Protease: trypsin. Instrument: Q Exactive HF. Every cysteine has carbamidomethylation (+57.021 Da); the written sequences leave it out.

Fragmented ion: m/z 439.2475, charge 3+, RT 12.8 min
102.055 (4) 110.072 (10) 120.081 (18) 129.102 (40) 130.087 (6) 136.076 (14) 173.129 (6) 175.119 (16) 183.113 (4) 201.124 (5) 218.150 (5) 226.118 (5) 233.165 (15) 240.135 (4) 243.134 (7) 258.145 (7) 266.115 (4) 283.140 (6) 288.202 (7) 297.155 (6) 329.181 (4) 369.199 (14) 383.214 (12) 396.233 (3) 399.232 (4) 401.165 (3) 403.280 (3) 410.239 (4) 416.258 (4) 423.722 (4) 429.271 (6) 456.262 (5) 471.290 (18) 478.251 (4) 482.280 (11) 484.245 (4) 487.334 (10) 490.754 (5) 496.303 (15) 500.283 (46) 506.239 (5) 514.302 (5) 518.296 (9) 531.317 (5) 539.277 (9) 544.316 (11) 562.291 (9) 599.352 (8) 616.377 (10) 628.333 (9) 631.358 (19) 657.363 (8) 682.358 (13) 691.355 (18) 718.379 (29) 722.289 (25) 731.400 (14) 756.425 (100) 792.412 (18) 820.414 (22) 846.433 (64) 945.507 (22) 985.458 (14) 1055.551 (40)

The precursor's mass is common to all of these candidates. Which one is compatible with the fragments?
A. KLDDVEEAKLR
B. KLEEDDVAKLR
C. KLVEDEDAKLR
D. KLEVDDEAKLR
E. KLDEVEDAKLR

D fits best. b and y ions matched in the spectrum: 4 for A, 4 for B, 6 for C, 8 for D and 4 for E.

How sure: very likely, 95%
Assigned peaks:
y(1)	175.119
y(2)	288.202
y(4)	487.334
y(5)	616.377
y(6)	731.400
y(7)	846.433
y(7)++	423.722
y(8)	945.507
y(5)-NH3	599.352
imm(E)	102.055